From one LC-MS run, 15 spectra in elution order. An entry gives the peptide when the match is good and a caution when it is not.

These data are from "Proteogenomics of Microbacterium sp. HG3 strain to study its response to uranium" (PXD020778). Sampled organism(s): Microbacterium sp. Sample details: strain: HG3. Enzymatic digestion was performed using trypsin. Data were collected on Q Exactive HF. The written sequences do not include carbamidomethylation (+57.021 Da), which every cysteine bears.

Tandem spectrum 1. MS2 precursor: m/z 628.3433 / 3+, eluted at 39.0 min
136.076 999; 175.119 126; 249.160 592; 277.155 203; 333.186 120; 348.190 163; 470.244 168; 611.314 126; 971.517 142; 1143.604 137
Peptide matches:
  LYALAAHTATSTLVHASR (60%)
  LYALAAHTASTTLVHASR (30%)
Different peptides fit this precursor.
Neutral mass: 1882.008 Da
Peak labels (best match): 175.119 -> y1, 333.186 -> y3, 470.244 -> y4, 971.517 -> y9, 1143.604 -> y11, 277.155 -> b2, 348.190 -> b3, 249.160 -> a2, 136.076 -> Y immonium

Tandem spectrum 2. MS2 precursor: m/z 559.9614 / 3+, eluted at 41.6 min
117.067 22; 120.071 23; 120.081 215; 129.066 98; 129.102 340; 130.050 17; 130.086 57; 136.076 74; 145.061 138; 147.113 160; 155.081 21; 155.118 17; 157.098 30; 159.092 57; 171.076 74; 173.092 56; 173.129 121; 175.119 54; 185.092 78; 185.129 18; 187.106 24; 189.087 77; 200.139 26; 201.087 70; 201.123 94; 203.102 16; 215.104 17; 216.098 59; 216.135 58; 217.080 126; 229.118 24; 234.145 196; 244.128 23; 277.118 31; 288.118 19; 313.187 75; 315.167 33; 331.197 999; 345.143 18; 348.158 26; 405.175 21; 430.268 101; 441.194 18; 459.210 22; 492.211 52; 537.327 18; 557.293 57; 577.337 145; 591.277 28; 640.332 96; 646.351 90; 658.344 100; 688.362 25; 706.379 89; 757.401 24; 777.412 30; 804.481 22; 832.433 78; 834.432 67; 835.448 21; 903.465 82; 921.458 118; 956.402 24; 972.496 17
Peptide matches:
  AKDLETVSGAEFVPSK (99%)
Neutral mass: 1676.862 Da
Order not shown by the fragments: A1-K2, L4-E5
Peak labels: 147.113 -> y1, 234.145 -> y2, 331.197 -> y3, 430.268 -> y4, 577.337 -> y5, 706.379 -> y6, 777.412 -> y7, 834.432 -> y8, 921.458 -> y9, 200.139 -> b2, 315.167 -> b3, 557.293 -> b5, 658.344 -> b6, 757.401 -> b7, 972.496 -> b10, 129.102 -> y1-H2O, 130.086 -> y1-NH3, 216.135 -> y2-H2O, 313.187 -> y3-H2O, 157.098 -> y3-H2O 2+, 688.362 -> y6-H2O, 903.465 -> y9-H2O, 640.332 -> b6-H2O, 117.067 -> internal-SG-CO, 129.066 -> internal-GA, 145.061 -> internal-SG, 173.092 -> internal-AE-CO, 173.129 -> internal-TV-CO, 185.092 -> internal-PS, 187.106 -> internal-VS, 201.087 -> internal-AE, 201.123 -> internal-TV, 216.098 -> internal-SGA, 229.118 -> internal-DL, 244.128 -> internal-KD, 277.118 -> internal-EF, 345.143 -> internal-SGAE, 348.158 -> internal-AEF, 405.175 -> internal-GAEF, 459.210 -> internal-DLET, 120.081 -> F immonium

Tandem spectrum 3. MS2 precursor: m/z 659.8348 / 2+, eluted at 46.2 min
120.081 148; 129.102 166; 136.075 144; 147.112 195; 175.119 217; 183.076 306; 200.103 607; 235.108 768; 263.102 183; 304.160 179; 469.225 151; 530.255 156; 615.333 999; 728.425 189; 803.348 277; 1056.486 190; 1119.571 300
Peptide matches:
  AQNNYLPEIEK (90%)
Neutral mass: 1317.655 Da
Order not shown by the fragments: A1-Q2, N3-Y5, P7-E10
Peak labels: 147.112 -> y1, 615.333 -> y5, 728.425 -> y6, 1119.571 -> y9, 200.103 -> b2, 129.102 -> y1-H2O, 183.076 -> b2-NH3, 136.075 -> Y immonium

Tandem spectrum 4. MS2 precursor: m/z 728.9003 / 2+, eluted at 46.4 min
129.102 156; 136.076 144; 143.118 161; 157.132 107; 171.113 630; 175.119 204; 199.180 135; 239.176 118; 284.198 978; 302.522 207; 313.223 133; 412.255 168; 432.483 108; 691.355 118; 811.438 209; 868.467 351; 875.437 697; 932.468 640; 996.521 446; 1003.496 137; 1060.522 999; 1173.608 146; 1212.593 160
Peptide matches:
  VAIIGAGPSGM(ox)AQLR (99%)
Neutral mass: 1455.786 Da
Order not shown by the fragments: V1-A2, P8-S9, G10-L14
Peak labels: 175.119 -> y1, 691.355 -> y6, 875.437 -> y8, 932.468 -> y9, 1003.496 -> y10, 1060.522 -> y11, 1173.608 -> y12, 171.113 -> b2, 284.198 -> b3, 868.467 -> y9-CH4SO, 996.521 -> y11-CH4SO, 143.118 -> a2

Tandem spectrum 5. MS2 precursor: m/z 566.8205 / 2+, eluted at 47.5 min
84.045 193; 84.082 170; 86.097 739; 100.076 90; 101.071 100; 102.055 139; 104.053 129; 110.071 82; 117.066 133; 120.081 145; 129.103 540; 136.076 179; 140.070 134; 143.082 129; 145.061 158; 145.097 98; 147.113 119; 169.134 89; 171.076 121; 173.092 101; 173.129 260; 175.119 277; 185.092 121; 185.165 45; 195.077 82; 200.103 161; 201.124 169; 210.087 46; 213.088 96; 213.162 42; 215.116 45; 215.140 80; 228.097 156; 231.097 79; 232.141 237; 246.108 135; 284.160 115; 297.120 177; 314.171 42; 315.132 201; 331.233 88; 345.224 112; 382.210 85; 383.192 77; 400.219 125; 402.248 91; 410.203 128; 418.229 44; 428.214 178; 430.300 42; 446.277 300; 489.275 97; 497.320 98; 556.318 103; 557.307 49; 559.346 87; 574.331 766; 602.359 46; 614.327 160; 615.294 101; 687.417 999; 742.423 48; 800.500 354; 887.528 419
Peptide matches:
  SGTSLIQTIGR (99%)
Neutral mass: 1131.626 Da
Order not shown by the fragments: S1-G2
Peak labels: 175.119 -> y1, 232.141 -> y2, 345.224 -> y3, 446.277 -> y4, 574.331 -> y5, 687.417 -> y6, 800.500 -> y7, 887.528 -> y8, 145.061 -> b2, 246.108 -> b3, 215.116 -> y2-NH3, 556.318 -> y5-H2O, 557.307 -> y5-NH3, 228.097 -> b3-H2O, 315.132 -> b4-H2O, 428.214 -> b5-H2O, 117.066 -> a2, 173.129 -> internal-SL-CO, 201.124 -> internal-SL, 215.140 -> internal-TI, 400.219 -> internal-QTIG, 84.045 -> Q-NH3 immonium, 86.097 -> L/I immonium, 101.071 -> Q immonium

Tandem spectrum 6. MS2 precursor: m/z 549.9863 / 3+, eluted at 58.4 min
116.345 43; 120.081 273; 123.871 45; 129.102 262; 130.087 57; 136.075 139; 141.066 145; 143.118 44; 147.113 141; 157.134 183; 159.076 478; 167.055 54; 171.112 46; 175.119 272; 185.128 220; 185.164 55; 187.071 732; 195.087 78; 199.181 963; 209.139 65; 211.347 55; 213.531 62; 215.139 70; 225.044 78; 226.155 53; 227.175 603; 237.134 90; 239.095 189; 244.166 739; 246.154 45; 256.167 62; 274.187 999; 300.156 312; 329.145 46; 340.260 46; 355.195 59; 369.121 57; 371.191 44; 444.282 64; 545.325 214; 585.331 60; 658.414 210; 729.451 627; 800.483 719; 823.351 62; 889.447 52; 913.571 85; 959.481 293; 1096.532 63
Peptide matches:
  ILLIVHGTESPVDVR (99%)
Neutral mass: 1646.937 Da
Order not shown by the fragments: I4-V5, G7-S10, P11-D13
Peak labels: 175.119 -> y1, 274.187 -> y2, 585.331 -> y5, 959.481 -> y9, 1096.532 -> y10, 227.175 -> b2, 340.260 -> b3, 199.181 -> a2
Apparently also in the isolation window: GEIAALTSLPK [z=2] - 147.113 -> y1, 187.071 -> b2, 244.166 -> y2, 300.156 -> b3, 371.191 -> b4, 444.282 -> y4, 545.325 -> y5, 658.414 -> y6, 729.451 -> y7, 800.483 -> y8, 913.571 -> y9

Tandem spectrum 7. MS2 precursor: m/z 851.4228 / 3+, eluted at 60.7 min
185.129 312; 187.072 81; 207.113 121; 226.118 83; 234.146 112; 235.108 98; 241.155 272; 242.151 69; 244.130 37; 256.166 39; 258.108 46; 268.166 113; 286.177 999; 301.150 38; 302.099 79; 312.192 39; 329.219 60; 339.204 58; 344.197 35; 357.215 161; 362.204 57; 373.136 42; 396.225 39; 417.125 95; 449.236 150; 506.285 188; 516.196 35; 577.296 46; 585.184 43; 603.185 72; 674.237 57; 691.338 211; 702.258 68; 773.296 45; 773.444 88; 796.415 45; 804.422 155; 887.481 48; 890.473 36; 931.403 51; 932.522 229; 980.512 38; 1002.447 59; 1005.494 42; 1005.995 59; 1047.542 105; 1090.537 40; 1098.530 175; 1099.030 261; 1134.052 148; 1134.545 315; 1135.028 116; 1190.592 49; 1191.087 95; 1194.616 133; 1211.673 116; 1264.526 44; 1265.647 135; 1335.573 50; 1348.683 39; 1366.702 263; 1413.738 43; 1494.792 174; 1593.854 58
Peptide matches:
  TALAGEDDDAVKTAFDKLNQSQSK (99%)
Neutral mass: 2551.247 Da
Order not shown by the fragments: T1-A2, G5-E6, D9-A10, S23-K24
Peak labels: 234.146 -> y2, 362.204 -> y3, 449.236 -> y4, 577.296 -> y5, 691.338 -> y6, 804.422 -> y7, 932.522 -> y8, 1047.542 -> y9, 1194.616 -> y10, 1265.647 -> y11, 1366.702 -> y12, 1494.792 -> y13, 1593.854 -> y14, 890.473 -> y16 2+, 1005.494 -> y18 2+, 1098.530 -> y20 2+, 1134.052 -> y21 2+, 1190.592 -> y22 2+, 286.177 -> b3, 357.215 -> b4, 344.197 -> y3-H2O, 1348.683 -> y12-H2O, 268.166 -> b3-H2O, 339.204 -> b4-H2O, 396.225 -> b5-H2O, 329.219 -> a4, 185.129 -> internal-AL, 187.072 -> internal-GE, 242.151 -> internal-LAG, 244.130 -> internal-DK, 256.166 -> internal-ALA, 258.108 -> internal-AGE, 302.099 -> internal-GED, 373.136 -> internal-AGED, 417.125 -> internal-GEDD, 1005.995 -> y18 2+ 13C, 1099.030 -> y20 2+ 13C, 1134.545 -> y21 2+ 13C, 1191.087 -> y22 2+ 13C
Apparently also in the isolation window: AYQPSPGLGVAVSDPVQNPGLPPHR [z=3] - 235.108 -> b2, 506.285 -> y4, 773.444 -> y7, 887.481 -> y8, 1211.673 -> y11

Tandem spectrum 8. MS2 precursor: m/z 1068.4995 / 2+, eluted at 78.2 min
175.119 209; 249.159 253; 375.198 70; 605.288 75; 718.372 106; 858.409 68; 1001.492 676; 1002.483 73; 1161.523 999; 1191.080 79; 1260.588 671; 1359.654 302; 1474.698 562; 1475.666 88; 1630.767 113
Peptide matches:
  YLGGDGVDVVCPADLTEAER (99%)
Neutral mass: 2134.984 Da
Order not shown by the fragments: Y1-D5, G6-D8, P12-D14, T16-E17, A18-E19
Peak labels: 175.119 -> y1, 375.198 -> y3, 605.288 -> y5, 718.372 -> y6, 1001.492 -> y9, 1161.523 -> y10, 1260.588 -> y11, 1359.654 -> y12, 1630.767 -> y15, 249.159 -> a2

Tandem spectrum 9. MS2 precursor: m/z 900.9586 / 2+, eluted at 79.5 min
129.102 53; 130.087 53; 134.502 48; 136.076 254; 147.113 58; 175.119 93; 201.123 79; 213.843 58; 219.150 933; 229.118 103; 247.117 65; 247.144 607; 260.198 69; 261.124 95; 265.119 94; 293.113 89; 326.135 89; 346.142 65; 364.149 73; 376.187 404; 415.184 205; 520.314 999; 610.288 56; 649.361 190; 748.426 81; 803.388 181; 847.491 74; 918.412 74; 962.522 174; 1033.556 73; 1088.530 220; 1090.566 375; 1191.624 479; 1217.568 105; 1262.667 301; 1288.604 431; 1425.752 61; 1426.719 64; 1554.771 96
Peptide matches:
  FVEYATGADVVEPYLK (99%)
Neutral mass: 1799.903 Da
Order not shown by the fragments: F1-V2, T6-G7, P13-Y14
Peak labels: 147.113 -> y1, 260.198 -> y2, 520.314 -> y4, 649.361 -> y5, 748.426 -> y6, 847.491 -> y7, 962.522 -> y8, 1033.556 -> y9, 1191.624 -> y11, 1262.667 -> y12, 1554.771 -> y14, 247.144 -> b2, 376.187 -> b3, 610.288 -> b5, 129.102 -> y1-H2O, 130.087 -> y1-NH3, 219.150 -> a2, 201.123 -> internal-VE-CO, 229.118 -> internal-VE, 261.124 -> internal-PY, 265.119 -> internal-EY-CO, 293.113 -> internal-EY, 346.142 -> internal-EYA-H2O, 364.149 -> internal-EYA, 136.076 -> Y immonium

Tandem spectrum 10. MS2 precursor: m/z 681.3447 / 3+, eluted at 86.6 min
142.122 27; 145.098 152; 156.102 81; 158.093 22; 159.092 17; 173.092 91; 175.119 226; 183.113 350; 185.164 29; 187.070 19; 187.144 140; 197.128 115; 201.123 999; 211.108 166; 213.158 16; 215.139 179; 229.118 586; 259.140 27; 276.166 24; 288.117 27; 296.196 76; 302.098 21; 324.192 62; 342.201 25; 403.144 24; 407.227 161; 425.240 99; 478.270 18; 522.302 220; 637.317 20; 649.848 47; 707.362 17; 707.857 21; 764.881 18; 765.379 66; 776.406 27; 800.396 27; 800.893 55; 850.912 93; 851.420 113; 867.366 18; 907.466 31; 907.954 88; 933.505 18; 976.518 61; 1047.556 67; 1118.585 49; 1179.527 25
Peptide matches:
  EVITADDYAASLRDFVTR (99%)
Neutral mass: 2041.012 Da
Order not shown by the fragments: E1-V2, Y8-D14, F15-V16
Peak labels: 175.119 -> y1, 276.166 -> y2, 522.302 -> y4, 649.848 -> y11 2+, 707.362 -> y12 2+, 764.881 -> y13 2+, 800.396 -> y14 2+, 850.912 -> y15 2+, 907.466 -> y16 2+, 229.118 -> b2, 342.201 -> b3, 158.093 -> y1-NH3, 259.140 -> y2-NH3, 776.406 -> y6-NH3, 976.518 -> y8-NH3, 1047.556 -> y9-NH3, 1118.585 -> y10-NH3, 211.108 -> b2-H2O, 324.192 -> b3-H2O, 425.240 -> b4-H2O, 201.123 -> a2, 145.098 -> internal-TA-CO, 173.092 -> internal-TA, 185.164 -> internal-VI-CO, 187.070 -> internal-AD, 187.144 -> internal-IT-CO, 197.128 -> internal-IT-H2O, 213.158 -> internal-VI, 215.139 -> internal-IT, 288.117 -> internal-TAD, 302.098 -> internal-ADD, 403.144 -> internal-TADD, 707.857 -> y12 2+ 13C, 851.420 -> y15 2+ 13C

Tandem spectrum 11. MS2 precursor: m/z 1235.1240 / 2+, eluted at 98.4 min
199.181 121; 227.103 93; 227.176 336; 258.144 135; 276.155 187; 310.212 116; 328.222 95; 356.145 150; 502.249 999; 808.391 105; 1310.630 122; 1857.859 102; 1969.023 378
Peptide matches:
  LITVDAADTFLGHLQGVTDPEEK (60%)
  other (40%)
Neutral mass: 2468.233 Da
Peak labels: 276.155 -> y2, 502.249 -> y4, 227.176 -> b2, 328.222 -> b3, 258.144 -> y2-H2O, 310.212 -> b3-H2O, 199.181 -> a2, 227.103 -> internal-PE, 356.145 -> internal-PEE

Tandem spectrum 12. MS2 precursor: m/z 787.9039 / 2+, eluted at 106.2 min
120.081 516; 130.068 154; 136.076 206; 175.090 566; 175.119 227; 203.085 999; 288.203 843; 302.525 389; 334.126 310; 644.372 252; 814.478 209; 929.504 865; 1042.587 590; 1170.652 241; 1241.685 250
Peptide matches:
  MAMAQLDAVLQDLR (99%)
Neutral mass: 1573.793 Da
Order not shown by the fragments: M1-A2, A8-V9, L10-D12
Peak labels: 175.119 -> y1, 288.203 -> y2, 644.372 -> y5, 814.478 -> y7, 929.504 -> y8, 1042.587 -> y9, 1170.652 -> y10, 1241.685 -> y11, 203.085 -> b2, 334.126 -> b3, 175.090 -> a2

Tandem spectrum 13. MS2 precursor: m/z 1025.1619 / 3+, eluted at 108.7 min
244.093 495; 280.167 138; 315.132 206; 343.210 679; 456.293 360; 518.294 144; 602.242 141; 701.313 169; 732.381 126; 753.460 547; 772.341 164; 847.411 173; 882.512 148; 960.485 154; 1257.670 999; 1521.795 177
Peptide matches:
  DQADTAVAFANEYGVTYPSLIDVDTAQAK (90%)
Neutral mass: 3072.464 Da
Order not shown by the fragments: D1-Q2, D4-A6, F9-V15, T16-Y17, P18-L20, V23-D24, T25-K29
Peak labels: 518.294 -> y5, 732.381 -> y7, 847.411 -> y8, 960.485 -> y9, 1257.670 -> y12, 1521.795 -> y14, 244.093 -> b2, 315.132 -> b3, 602.242 -> b6, 701.313 -> b7, 772.341 -> b8

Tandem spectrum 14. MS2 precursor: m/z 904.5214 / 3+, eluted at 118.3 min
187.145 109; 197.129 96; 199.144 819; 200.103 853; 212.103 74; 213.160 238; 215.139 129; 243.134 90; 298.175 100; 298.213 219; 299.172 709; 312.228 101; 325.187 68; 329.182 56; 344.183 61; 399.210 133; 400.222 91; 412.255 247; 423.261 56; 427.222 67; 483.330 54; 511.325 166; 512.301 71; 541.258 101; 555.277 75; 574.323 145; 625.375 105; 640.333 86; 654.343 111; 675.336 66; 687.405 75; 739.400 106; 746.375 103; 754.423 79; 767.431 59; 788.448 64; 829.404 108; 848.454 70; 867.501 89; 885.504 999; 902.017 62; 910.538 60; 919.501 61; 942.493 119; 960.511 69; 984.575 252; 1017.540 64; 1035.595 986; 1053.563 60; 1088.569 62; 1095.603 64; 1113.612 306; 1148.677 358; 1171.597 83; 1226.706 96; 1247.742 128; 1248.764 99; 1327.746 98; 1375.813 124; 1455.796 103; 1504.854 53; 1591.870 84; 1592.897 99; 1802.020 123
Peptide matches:
  AQVLVLTNAPLSEQVLPALELLSHR (99%)
Neutral mass: 2710.542 Da
Order not shown by the fragments: A1-Q2, L6-A9, P10-L11, P17-A18, S23-R25
Peak labels: 399.210 -> y3, 512.301 -> y4, 625.375 -> y5, 754.423 -> y6, 867.501 -> y7, 1035.595 -> y9, 1148.677 -> y10, 1247.742 -> y11, 1375.813 -> y12, 1504.854 -> y13, 1591.870 -> y14, 1802.020 -> y16, 200.103 -> b2, 299.172 -> b3, 412.255 -> b4, 511.325 -> b5, 910.538 -> b9, 483.330 -> a5, 187.145 -> internal-LT-CO, 197.129 -> internal-LT-H2O, 213.160 -> internal-VL, 215.139 -> internal-LT, 243.134 -> internal-LE, 298.175 -> internal-PLS, 312.228 -> internal-VLV, 329.182 -> internal-LTN, 400.222 -> internal-LTNA, 427.222 -> internal-PLSE, 555.277 -> internal-PLSEQ, 654.343 -> internal-PLSEQV
Apparently also in the isolation window: VVVPVTFTEATLGATIEVPTLGGDVVK [z=3] - 199.144 -> b2, 298.213 -> b3, 574.323 -> y6, 687.405 -> y7, 788.448 -> y8, 885.504 -> y9, 984.575 -> y10, 1113.612 -> y11, 1226.706 -> y12, 1327.746 -> y13

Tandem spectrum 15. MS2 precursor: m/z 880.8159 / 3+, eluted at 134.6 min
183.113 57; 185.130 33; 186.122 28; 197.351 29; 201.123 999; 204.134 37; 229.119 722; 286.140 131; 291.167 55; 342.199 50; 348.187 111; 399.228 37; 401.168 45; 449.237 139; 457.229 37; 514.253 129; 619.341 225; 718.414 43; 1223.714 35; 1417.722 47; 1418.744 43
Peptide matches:
  DLLDGIDLVLRPGETMALVGLTGSGK (90%)
Neutral mass: 2639.426 Da
Order not shown by the fragments: D1-L2, I6-R11, P12-L18, G20-L21, G25-K26
Peak labels: 204.134 -> y2, 291.167 -> y3, 348.187 -> y4, 449.237 -> y5, 619.341 -> y7, 718.414 -> y8, 1417.722 -> y15, 229.119 -> b2, 342.199 -> b3, 457.229 -> b4, 514.253 -> b5, 1223.714 -> b11, 186.122 -> y2-H2O, 201.123 -> a2, 185.130 -> internal-AL, 286.140 -> internal-LDG, 401.168 -> internal-DGID